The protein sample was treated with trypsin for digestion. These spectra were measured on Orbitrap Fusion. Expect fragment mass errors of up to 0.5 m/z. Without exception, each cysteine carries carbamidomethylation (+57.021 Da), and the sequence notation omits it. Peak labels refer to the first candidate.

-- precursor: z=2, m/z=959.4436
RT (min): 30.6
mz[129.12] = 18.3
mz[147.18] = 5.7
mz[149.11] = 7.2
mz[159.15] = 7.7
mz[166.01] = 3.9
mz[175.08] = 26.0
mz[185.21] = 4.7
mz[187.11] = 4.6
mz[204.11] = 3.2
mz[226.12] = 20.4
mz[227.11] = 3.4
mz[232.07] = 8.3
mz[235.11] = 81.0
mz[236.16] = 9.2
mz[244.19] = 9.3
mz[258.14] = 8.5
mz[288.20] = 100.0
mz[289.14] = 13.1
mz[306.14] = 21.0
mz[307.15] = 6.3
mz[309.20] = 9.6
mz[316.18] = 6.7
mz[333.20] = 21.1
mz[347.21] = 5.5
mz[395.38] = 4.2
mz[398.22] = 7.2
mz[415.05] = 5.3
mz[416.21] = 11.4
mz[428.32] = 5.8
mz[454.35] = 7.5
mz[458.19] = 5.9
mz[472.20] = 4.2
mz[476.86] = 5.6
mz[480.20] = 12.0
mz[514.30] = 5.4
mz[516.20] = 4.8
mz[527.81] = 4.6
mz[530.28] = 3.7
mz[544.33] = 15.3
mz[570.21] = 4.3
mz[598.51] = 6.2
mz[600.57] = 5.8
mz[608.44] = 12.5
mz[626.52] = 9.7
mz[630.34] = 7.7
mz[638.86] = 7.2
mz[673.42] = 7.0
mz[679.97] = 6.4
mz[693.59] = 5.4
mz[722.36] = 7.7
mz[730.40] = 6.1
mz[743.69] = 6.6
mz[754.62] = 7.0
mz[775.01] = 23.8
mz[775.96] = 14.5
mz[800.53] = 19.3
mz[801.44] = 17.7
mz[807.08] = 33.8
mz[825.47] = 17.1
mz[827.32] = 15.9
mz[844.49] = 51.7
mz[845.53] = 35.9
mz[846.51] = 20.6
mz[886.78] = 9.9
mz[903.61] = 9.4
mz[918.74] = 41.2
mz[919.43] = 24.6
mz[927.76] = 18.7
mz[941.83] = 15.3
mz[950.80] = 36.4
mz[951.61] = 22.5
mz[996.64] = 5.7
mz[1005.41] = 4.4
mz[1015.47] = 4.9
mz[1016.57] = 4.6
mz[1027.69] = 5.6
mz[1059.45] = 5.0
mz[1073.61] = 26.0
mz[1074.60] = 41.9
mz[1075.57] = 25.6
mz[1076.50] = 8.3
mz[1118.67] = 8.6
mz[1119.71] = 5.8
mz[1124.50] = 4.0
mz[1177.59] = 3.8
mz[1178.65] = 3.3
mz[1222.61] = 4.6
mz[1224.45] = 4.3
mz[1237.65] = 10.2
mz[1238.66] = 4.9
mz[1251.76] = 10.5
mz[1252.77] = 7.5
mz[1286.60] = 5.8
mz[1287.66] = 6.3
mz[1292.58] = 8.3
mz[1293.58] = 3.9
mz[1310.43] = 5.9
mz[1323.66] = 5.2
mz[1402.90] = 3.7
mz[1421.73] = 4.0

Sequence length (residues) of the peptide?
16 amino acid residues.

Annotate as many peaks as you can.
y1-H2O = 129.12, y1 = 147.18, imm W = 159.15, b2 = 235.11, b3-H2O = 288.20, b3 = 306.14, y2-NH3 = 316.18, y2 = 333.20, y3 = 480.20, b5-NH3 = 514.30, y4 = 608.44, y13 2+ = 807.08, prec-H2O 2+ = 950.80, b10 = 1124.50, b11-H2O = 1177.59, y10 = 1286.60, b12-H2O = 1292.58, b12 = 1310.43, b13-NH3 = 1421.73

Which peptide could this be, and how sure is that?
HPAPQTYEEAADKM(+15.99)WK (0.99)

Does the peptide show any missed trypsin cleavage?
n = 1; after K13.

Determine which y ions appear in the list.
y1, y2, y3, y4, y10 and y13.

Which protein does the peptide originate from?
Trehalase (MSMEG_4535, A0R0W9), residues 245 to 260.